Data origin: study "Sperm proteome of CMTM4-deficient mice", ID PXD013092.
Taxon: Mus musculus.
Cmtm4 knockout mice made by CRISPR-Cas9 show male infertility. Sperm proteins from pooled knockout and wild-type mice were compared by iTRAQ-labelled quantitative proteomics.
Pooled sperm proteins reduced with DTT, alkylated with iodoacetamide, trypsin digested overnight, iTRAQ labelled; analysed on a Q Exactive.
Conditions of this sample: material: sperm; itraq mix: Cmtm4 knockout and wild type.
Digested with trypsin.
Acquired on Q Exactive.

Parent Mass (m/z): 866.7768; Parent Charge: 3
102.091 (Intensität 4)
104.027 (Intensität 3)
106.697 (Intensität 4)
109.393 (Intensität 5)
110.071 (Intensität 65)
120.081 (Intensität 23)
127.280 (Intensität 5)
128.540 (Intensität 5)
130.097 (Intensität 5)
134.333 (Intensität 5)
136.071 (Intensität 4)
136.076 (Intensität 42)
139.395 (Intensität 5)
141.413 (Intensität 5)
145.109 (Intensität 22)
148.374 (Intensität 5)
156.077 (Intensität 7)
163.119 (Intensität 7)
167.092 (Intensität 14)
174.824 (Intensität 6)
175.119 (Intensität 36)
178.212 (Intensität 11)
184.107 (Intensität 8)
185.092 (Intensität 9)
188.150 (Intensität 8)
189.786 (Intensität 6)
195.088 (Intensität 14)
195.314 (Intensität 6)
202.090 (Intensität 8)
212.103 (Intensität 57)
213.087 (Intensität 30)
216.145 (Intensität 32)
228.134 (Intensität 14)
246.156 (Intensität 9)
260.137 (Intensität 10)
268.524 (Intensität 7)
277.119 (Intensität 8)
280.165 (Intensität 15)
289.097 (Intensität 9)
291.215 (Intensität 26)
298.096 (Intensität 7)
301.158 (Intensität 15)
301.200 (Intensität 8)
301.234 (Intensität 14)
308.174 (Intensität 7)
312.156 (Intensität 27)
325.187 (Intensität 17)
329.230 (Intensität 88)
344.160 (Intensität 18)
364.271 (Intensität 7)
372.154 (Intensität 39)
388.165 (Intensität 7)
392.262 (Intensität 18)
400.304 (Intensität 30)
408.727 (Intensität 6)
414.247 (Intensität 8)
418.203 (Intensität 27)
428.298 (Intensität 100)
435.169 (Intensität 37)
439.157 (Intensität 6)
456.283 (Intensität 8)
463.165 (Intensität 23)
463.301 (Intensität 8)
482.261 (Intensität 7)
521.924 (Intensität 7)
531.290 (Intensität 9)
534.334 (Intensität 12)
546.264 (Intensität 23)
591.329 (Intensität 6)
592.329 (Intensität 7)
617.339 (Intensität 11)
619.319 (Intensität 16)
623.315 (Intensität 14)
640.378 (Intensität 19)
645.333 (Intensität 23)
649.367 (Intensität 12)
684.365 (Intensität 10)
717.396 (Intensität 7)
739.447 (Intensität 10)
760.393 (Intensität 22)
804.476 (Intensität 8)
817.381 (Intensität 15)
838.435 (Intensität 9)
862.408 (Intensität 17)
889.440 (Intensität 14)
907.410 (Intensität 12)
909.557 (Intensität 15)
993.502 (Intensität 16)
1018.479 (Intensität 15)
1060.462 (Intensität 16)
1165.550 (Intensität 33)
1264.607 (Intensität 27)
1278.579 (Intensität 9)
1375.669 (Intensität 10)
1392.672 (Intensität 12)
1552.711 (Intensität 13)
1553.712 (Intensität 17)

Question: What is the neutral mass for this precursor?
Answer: Computed: 2597.309 Da. Method: (m/z − 1.00728) × 3.

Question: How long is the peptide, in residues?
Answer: Residue count: 22.

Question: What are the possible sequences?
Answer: (+144.10)-ALVPDVLGHC(+57.02)QVFEETQIGGER
Match probability: 99%
Alternative assignments: none in contention

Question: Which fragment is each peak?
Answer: 428.298: b3 | 329.230: b2 | 110.071: Imm-H | 175.119: y1 | 1165.550: y10 | 216.145: b1 | 213.087: int(PD) | 400.304: a3 | 418.203: y4 | 312.156: int(VPD) | 1264.607: y11 | 120.081: Imm-F | 145.109: cleaved tag | 760.393: y7 | 640.378: b5 | 344.160: y3-NH3 | 1553.712: y13 13C | 619.319: int(PDVLGH) | 909.557: b8 | 1018.479: y9 | 889.440: y8 | 195.088: int(GH) | 228.134: int(QV) | 301.234: a2 | 167.092: int(GH-CO) | 1552.711: y13 | 1392.672: y12 | 739.447: b6 | 531.290: y5 | 289.097: int(C(+57.02)Q) | 185.092: int(PD-CO) | 277.119: int(FE) | 188.150: a1 | 388.165: int(C(+57.02)QV) | 308.174: int(LGH) | 482.261: int(PDVLG) | 717.396: b12++ | 298.096: int(HC(+57.02))

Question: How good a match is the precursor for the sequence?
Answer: +2.2 ppm, based on a calculated m/z of 866.7749.